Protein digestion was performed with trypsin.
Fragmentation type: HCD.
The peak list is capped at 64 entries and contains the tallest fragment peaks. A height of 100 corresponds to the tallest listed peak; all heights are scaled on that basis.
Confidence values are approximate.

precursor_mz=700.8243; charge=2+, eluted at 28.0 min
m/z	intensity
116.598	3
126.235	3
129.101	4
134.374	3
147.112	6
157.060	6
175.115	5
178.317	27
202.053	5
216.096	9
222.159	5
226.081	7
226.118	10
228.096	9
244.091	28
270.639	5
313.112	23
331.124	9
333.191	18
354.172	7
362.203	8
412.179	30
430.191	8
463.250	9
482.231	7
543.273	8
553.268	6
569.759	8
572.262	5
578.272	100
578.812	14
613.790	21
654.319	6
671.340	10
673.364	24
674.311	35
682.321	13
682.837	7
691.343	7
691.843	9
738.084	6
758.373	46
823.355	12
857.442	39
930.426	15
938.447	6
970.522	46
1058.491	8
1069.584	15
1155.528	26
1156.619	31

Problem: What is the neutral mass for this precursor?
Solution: That works out to 1399.634 Da: (m/z − 1.00728) × 2.

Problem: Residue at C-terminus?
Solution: K, that is, lysine.

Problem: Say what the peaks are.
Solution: {"129.101": "y1-18", "147.112": "y1", "157.060": "b2-18", "228.096": "b3-18", "333.191": "y2", "482.231": "int PQQQ", "569.759": "y9-17^2", "578.272": "y9^2", "613.790": "y10^2", "674.311": "y5", "930.426": "y7", "1058.491": "y8", "1155.528": "y9"}

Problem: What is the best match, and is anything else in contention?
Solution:
1) SSAPQQQPEDWK | 99%

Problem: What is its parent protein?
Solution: RNA helicase (FGENESH: predicted gene_18.30, A0A0K3CR90, Rhodotorula toruloides), residues 8 to 19 (shared; other genes: 1).